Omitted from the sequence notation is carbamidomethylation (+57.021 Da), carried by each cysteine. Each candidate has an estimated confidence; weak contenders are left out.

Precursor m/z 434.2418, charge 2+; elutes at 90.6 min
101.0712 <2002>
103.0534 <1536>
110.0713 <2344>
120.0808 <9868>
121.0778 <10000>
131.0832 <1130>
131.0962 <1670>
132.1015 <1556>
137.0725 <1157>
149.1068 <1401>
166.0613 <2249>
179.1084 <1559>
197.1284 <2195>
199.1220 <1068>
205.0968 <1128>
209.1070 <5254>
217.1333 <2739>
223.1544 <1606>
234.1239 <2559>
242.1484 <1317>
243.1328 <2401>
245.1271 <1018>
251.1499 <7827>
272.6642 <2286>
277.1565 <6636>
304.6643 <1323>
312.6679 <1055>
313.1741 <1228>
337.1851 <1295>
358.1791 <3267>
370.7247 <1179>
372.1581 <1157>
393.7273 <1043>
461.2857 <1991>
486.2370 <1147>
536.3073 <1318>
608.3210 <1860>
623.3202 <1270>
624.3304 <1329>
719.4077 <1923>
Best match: LHPLM[+15.9949]QL
How sure: 98%
Modified residues: oxidation on M5
Molecular formula: C39H66N10O10S
Theoretical neutral mass: 866.4684 Da
Matched intensity: 30%
Backbone bonds with an ion: 4 of 6
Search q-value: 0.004
Measured neutral mass: 866.469 Da
Termini: one end was not made by the enzyme
Order not fixed by the main ion series: L1-H2, P3-L4
Labelled peaks: 101.07 imm. Q, 110.07 imm. H, 132.10 y1+, 223.15 a2+, 242.15 y2-H2O+, 243.13 y2-NH3+, 251.15 b2+, 304.66 b5++, 358.18 PLM[+15.9949] internal, 461.29 b4+, 486.24 PLM[+15.9949]Q internal, 608.32 b5+

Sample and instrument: Taxon: Physcomitrium patens. Experimental condition: material: protonema; treatment: high light; time: 1 h; mixed genotypes: wild type background (plastid roGFP2 sensor line) and gr1 knockout. Cleavage enzyme: trypsin. Data were collected with HCD fragmentation on Q Exactive.